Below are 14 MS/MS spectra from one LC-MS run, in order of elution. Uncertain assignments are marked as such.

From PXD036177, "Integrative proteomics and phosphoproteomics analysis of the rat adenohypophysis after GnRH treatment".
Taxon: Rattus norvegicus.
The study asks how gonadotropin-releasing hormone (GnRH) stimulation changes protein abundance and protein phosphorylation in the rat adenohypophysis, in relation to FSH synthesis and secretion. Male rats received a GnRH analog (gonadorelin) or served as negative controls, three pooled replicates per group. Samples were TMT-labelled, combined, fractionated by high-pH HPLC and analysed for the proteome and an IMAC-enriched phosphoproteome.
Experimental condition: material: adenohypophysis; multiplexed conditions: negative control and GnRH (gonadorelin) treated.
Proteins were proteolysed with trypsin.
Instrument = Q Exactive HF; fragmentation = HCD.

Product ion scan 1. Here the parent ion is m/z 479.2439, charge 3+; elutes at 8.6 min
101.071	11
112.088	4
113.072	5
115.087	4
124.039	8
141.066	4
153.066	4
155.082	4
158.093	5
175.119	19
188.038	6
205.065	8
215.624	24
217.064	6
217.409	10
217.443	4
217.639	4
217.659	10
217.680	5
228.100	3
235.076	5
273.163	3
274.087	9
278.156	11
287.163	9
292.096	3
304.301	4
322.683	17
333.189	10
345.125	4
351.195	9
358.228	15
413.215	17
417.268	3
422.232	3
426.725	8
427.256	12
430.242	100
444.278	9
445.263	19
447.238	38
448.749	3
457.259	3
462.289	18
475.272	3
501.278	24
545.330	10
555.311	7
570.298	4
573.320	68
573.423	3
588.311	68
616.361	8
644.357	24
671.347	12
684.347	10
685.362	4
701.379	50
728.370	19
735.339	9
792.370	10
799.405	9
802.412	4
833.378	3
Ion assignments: imm. Q at 101.071; imm. R-NH3 at 112.088; int(PG) at 155.082; y(1)-NH3 at 158.093; y(1) at 175.119; int(GM(+15.99)) at 205.065; y(4)^2 at 215.624; int(M(+15.99)S-H2O) at 217.064; int(M(+15.99)S) at 235.076; int(GM(+15.99)S-H2O) at 274.087; int(GM(+15.99)S) at 292.096; y(3) at 333.189; b(2) at 358.228; y(4)-NH3 at 413.215; a(3) at 417.268; y(4) at 430.242; b(3) at 445.263; y(5) at 501.278; b(4)-H2O at 555.311; y(6)-H2O at 570.298; b(4) at 573.320; y(6) at 588.311; a(5) at 616.361; b(5) at 644.357; y(7)-CH4SO at 671.347; b(6)-NH3 at 684.347; b(6) at 701.379; y(8)-CH4SO at 728.370; y(8) at 792.370; y(9)-CH4SO at 799.405
Sequence: (+229.16)-GASQAGM(+15.99)SAPGTR
Certainty: 0.99

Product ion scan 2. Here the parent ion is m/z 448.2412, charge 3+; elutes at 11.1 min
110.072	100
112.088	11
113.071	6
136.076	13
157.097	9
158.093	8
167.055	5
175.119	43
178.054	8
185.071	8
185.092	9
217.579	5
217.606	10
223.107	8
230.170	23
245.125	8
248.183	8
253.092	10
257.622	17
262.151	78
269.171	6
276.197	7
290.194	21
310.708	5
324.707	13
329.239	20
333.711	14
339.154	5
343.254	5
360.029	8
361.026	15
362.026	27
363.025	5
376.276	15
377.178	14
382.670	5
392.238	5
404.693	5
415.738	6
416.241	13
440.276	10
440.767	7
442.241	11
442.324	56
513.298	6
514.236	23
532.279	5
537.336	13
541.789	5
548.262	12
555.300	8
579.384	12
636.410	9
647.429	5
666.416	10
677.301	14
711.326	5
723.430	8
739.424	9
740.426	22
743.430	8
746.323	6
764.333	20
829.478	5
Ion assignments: imm. H at 110.072; imm. R-NH3 at 112.088; imm. Y at 136.076; y(1)-NH3 at 158.093; y(1) at 175.119; intact tag at 230.170; y(2)-NH3 at 245.125; int(HD) at 253.092; y(4)^2 at 257.622; y(2) at 262.151; b(3)^2 at 290.194; b(4)-H2O^2 at 324.707; b(1) at 329.239; b(4)^2 at 333.711; y(5)^2 at 339.154; y(3) at 377.178; y(6)^2 at 382.670; p-H2O^3 at 442.241; b(2) at 442.324; y(4) at 514.236; b(7)-H2O^2 at 532.279; b(3) at 579.384; b(4) at 666.416; y(5) at 677.301; y(6)-H2O at 746.323; y(6) at 764.333; b(5) at 829.478
Sequence: (+229.16)-VLHSYHDSR
Certainty: 0.99

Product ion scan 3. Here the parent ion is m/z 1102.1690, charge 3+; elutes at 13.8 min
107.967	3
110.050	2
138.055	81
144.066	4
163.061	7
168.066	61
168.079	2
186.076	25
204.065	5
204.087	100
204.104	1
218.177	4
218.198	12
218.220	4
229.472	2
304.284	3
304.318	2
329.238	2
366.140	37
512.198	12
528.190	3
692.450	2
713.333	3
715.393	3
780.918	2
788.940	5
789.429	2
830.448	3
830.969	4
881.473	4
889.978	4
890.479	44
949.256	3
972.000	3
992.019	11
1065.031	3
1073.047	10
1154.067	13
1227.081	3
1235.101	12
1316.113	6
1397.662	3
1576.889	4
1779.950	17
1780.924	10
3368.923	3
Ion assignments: -
Sequence: no confident match

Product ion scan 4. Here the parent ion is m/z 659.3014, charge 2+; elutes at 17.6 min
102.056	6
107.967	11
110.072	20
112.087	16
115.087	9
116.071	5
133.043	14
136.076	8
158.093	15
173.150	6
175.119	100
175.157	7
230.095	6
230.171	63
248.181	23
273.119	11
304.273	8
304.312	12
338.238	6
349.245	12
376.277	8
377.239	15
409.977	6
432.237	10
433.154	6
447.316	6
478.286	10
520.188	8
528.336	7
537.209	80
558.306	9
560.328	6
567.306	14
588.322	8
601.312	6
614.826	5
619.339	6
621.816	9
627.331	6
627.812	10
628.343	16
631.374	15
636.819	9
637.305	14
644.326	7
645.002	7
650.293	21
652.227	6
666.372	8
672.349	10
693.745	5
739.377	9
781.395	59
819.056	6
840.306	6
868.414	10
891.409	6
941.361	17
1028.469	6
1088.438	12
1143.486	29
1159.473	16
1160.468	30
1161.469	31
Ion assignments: imm. R-NH3 at 112.087; imm. C(cam) at 133.043; y(1)-NH3 at 158.093; y(1) at 175.119; intact tag at 230.171; y(2)-NH3 at 273.119; a(1) at 349.245; b(1) at 377.239; y(3)-NH3 at 433.154; b(2) at 478.286; y(4)-NH3 at 520.188; y(4) at 537.209; p-H2O^2 at 650.293; y(5) at 652.227; b(4) at 666.372; b(5) at 781.395; y(7) at 840.306; b(6) at 868.414; y(8) at 941.361; b(7) at 1028.469; b(8) at 1143.486
Sequence: (+229.16)-FTTSDSC(+57.02)DR
Certainty: 0.99

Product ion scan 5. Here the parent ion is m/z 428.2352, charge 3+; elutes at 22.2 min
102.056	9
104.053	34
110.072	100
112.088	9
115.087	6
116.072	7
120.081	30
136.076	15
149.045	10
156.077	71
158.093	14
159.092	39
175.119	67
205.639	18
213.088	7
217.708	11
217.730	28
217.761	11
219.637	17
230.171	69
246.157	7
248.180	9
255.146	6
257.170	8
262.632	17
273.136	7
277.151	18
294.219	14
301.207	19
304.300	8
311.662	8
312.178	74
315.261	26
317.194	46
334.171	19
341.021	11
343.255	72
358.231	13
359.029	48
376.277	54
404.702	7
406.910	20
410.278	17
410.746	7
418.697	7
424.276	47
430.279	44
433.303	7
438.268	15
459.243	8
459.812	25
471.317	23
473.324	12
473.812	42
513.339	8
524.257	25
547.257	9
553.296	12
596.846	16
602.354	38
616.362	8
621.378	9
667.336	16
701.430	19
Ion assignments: imm. H at 110.072; imm. R-NH3 at 112.088; y(1)-NH3 at 158.093; imm. W at 159.092; y(1) at 175.119; b(2)^2 at 219.637; intact tag at 230.171; y(2) at 246.157; b(3)^2 at 277.151; b(1) at 301.207; y(3) at 317.194; b(4)^2 at 334.171; a(2) at 410.278; b(5)-NH3^2 at 418.697; y(4) at 430.279; b(2) at 438.268; b(3) at 553.296; y(5) at 616.362; b(4) at 667.336
Sequence: (+229.16)-AHDNWLAAR
Certainty: 0.99

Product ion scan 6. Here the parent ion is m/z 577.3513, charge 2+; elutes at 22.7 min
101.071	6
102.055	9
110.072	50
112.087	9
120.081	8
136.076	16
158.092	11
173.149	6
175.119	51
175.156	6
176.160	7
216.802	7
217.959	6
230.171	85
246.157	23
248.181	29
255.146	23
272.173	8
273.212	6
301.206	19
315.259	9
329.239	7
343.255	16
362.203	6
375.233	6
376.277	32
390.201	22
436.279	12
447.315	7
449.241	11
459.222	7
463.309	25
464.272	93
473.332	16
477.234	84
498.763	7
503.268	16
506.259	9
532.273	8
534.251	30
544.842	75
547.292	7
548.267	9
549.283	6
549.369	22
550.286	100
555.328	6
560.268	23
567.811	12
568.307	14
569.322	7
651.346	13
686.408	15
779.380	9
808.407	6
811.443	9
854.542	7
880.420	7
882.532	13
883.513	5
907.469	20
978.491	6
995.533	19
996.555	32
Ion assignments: imm. Q at 101.071; imm. R-NH3 at 112.087; y(1)-NH3 at 158.092; y(1) at 175.119; intact tag at 230.171; y(2)-NH3 at 255.146; y(2) at 272.173; a(1) at 315.259; b(1) at 343.255; b(3)-NH3 at 555.328; b(5) at 686.408; y(8) at 811.443; b(7) at 882.532
Sequence: (+229.16)-LQTGGPVPR
Certainty: 0.90

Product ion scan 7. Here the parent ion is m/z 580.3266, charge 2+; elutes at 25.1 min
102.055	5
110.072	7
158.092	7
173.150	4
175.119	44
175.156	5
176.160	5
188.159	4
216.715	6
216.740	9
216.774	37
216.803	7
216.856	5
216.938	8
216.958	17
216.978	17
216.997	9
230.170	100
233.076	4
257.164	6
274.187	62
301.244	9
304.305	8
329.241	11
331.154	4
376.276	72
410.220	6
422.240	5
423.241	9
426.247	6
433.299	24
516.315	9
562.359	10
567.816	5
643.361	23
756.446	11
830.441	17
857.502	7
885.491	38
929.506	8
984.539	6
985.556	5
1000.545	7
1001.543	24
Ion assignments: -
Sequence: unknown

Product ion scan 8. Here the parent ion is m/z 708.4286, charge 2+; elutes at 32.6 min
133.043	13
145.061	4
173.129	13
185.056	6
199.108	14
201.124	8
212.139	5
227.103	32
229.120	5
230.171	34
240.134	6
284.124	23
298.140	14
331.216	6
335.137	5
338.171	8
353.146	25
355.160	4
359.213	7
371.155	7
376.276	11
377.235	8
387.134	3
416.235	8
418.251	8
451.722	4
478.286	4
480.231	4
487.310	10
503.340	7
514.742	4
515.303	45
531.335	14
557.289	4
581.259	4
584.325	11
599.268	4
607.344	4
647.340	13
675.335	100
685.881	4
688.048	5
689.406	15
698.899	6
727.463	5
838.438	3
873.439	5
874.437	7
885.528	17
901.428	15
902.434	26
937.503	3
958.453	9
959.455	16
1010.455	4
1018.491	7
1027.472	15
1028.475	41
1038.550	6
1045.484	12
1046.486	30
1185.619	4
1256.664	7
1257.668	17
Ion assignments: intact tag at 230.171; b(1) at 331.216; y(1) at 376.276; b(2) at 418.251; y(2)-H2O at 487.310; a(3) at 503.340; b(3) at 531.335; y(4) at 689.406; b(5) at 727.463; y(6) at 885.528
Sequence: (+229.16)-TSIPVPSEK(+229.16)
Certainty: 0.90

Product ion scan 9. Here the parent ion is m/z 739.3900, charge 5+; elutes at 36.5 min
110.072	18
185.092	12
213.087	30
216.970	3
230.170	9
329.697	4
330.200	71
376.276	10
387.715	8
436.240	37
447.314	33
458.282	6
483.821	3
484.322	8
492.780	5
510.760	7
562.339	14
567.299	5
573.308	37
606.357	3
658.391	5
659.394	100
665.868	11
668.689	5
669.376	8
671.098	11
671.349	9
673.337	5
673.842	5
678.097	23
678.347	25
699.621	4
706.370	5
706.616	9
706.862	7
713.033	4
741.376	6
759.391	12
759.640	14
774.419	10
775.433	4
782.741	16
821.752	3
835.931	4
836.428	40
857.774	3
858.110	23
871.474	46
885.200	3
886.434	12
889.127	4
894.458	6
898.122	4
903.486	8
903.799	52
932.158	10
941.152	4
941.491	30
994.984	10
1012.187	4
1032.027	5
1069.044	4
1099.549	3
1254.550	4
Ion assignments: -
Sequence: not identified

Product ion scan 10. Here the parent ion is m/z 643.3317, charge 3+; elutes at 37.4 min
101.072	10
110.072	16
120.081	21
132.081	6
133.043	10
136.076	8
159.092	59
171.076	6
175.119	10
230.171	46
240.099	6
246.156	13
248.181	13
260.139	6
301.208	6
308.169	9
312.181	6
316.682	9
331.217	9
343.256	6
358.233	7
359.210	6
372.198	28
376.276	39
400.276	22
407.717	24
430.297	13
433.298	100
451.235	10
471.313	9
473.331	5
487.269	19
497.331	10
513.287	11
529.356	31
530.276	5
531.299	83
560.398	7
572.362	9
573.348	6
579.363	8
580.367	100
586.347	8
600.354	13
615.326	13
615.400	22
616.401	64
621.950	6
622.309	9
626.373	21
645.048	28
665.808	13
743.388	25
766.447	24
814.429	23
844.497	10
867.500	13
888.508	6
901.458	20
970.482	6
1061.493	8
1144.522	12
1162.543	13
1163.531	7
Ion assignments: imm. Q at 101.072; imm. F at 120.081; imm. C(cam) at 133.043; imm. W at 159.092; intact tag at 230.171; b(1) at 358.233; y(1) at 376.276; y(2) at 433.298; b(2) at 487.269; y(3) at 580.367; b(3) at 615.326; b(4) at 743.388; y(4) at 766.447; b(5) at 814.429; y(5) at 867.500; b(6) at 901.458; b(7) at 1061.493; b(8)-H2O at 1144.522; b(8) at 1162.543
Sequence: (+229.16)-QEQQASC(+57.02)TWFGK(+229.16)
Certainty: 0.99

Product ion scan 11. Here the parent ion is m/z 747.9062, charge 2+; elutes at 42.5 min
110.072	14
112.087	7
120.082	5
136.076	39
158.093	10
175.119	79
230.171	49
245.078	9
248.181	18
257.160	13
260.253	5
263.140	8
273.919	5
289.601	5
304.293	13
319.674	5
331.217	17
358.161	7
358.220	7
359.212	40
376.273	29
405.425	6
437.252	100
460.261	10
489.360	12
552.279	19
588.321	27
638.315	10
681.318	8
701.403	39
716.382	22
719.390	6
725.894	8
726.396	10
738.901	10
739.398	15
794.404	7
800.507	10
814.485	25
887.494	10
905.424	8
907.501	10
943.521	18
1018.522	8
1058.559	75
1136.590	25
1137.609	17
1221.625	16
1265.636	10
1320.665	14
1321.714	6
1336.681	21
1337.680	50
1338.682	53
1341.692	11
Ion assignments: imm. R-NH3 at 112.087; imm. Y at 136.076; y(1)-NH3 at 158.093; y(1) at 175.119; intact tag at 230.171; int(ED) at 245.078; y(2)-NH3 at 257.160; int(YV) at 263.140; a(1) at 331.217; int(LED) at 358.161; b(1) at 359.212; y(3) at 437.252; b(2) at 460.261; y(4) at 552.279; b(3) at 588.321; y(5) at 681.318; b(4) at 701.403; p-H2O^2 at 738.901; p-NH3^2 at 739.398; y(6) at 794.404; b(5) at 814.485; y(7) at 907.501; b(6) at 943.521; y(8)-NH3 at 1018.522; b(7) at 1058.559; y(9) at 1136.590; b(8) at 1221.625
Sequence: (+229.16)-ETQLLEDYVR
Certainty: 0.99

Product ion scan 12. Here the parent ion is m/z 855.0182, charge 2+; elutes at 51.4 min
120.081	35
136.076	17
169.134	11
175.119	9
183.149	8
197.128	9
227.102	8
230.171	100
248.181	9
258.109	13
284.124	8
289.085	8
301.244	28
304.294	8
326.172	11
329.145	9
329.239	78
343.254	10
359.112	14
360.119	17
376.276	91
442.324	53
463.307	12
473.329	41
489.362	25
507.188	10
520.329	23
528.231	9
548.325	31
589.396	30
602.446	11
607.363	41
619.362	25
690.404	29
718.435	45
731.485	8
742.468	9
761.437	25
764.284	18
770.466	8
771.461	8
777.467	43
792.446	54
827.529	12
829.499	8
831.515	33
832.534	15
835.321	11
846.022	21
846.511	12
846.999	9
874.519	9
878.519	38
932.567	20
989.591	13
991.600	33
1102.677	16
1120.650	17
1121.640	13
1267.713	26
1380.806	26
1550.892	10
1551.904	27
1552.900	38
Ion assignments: imm. F at 120.081; intact tag at 230.171; a(1) at 301.244; b(1) at 329.239; y(1) at 376.276; b(2) at 442.324; y(2) at 463.307; y(3) at 520.329; b(3) at 589.396; y(4) at 607.363; b(4) at 718.435; y(6) at 777.467; b(5) at 831.515; p-H2O^2 at 846.022; p-NH3^2 at 846.511; y(7) at 878.519; b(6) at 932.567; b(7) at 989.591; y(8) at 991.600; b(8) at 1102.677; y(9) at 1120.650; y(10) at 1267.713; y(11) at 1380.806
Sequence: (+229.16)-VLFELTGLSGSK(+229.16)
Certainty: 0.99

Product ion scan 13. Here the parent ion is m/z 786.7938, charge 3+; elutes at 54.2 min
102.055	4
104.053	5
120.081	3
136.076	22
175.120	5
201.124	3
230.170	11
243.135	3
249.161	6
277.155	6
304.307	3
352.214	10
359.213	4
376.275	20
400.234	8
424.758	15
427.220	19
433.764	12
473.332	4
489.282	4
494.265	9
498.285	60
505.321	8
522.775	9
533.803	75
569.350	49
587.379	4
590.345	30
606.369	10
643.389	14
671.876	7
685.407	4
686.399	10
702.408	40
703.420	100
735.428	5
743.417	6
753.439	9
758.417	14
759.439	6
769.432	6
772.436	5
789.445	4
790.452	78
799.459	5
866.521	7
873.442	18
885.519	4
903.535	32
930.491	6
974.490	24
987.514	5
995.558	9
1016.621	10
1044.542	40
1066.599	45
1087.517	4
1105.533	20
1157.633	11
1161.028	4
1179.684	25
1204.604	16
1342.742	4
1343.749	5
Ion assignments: imm. E at 102.055; imm. Y at 136.076; int(SL) at 201.124; intact tag at 230.170; int(LE) at 243.135; int(IY-CO) at 249.161; int(IY) at 277.155; y(4)^2 at 352.214; b(1) at 359.213; y(1) at 376.275; int(PSLE) at 427.220; y(2) at 505.321; b(3) at 569.350; y(8)^2 at 590.345; y(3) at 606.369; y(4)-H2O at 685.407; y(4)-NH3 at 686.399; y(4) at 703.420; b(5)-H2O at 735.428; b(5) at 753.439; y(5)-H2O at 772.436; y(5) at 790.452; b(6) at 866.521; y(6)-H2O at 885.519; y(6) at 903.535; b(7) at 995.558; y(7) at 1016.621; b(8) at 1066.599; b(9) at 1179.684; b(10) at 1342.742; b(10) 13C at 1343.749
Sequence: (+229.16)-EPIPSLEAIYLLSPTEK(+229.16)
Certainty: 0.99

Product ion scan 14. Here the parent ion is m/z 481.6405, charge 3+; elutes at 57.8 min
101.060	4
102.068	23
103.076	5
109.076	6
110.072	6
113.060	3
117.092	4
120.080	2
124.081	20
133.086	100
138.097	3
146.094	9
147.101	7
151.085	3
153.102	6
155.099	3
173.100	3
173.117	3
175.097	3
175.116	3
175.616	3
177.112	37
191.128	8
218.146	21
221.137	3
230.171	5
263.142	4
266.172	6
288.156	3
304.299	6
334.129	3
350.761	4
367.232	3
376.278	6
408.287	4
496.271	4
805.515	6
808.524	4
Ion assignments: -
Sequence: no reliable match